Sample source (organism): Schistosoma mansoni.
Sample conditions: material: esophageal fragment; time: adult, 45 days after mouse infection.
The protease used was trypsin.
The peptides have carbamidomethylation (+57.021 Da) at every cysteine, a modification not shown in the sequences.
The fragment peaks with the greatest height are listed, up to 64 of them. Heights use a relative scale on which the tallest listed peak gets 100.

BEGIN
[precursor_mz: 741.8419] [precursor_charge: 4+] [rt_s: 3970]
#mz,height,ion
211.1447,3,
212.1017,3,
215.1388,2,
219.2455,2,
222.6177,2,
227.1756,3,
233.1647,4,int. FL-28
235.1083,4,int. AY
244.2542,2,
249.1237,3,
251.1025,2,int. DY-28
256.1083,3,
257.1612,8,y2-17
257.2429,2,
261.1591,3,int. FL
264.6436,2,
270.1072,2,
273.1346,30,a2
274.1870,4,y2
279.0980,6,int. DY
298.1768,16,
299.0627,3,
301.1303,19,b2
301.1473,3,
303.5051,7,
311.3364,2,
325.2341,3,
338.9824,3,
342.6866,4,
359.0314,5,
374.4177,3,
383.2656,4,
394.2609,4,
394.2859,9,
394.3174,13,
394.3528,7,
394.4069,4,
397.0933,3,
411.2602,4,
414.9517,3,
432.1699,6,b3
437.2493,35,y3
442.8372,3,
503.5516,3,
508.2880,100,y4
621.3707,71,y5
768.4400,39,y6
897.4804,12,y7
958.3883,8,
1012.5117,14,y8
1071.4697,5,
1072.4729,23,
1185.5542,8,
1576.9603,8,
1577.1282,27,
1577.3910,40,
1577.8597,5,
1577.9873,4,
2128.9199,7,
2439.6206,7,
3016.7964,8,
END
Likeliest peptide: NWMTQNDKNKDGELDYDEFLAYVR, strong, 90%
Formula: C130H190N34O44S
Monoisotopic mass: 2963.3396 Da
From protein: 16 kDa calcium-binding protein (Q07167)
Position in protein: 116-139
Protein's organism: Schistosoma mansoni
Precursor neutral mass: 2963.338 Da
Probably co-isolated: SPLIIFSDGDFDR, 2+, precursor 741.37. Ions: 298.1768 is b3 | 411.2602 is b4 | 958.3883 is y8 | 1071.4697 is y9